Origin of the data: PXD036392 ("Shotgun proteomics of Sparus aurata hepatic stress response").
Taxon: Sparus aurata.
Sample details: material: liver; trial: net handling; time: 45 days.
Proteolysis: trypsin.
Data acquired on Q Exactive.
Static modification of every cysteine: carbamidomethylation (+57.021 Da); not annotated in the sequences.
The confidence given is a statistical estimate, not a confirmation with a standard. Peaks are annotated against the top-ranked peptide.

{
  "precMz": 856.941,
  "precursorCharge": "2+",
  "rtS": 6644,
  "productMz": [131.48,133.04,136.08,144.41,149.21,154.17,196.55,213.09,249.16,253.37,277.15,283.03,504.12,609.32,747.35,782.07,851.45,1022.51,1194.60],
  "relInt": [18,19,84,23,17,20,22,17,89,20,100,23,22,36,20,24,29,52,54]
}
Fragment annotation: 609.32 = y5, 851.45 = y7 +LE, 1022.51 = y9 +GN, 1194.60 = y11 +TA, 277.15 = b2 +YL, 249.16 = a2, 136.08 = imm(Y)
Top hit: YLLETAGNLEGLEYK
Chance of being right: 90%
Close rivals: n/a
Mods: none | Chemical formula: C78H121N17O26 | Theoretical neutral mass: 1711.8669 Da | Bonds covered: 5 of 14 | Species: Sparus aurata | Precursor neutral mass: 1711.867 Da | Order taken from the database: Y1-L2, L3-E4, T5-A6, G7-N8, L9-E10, G11-K15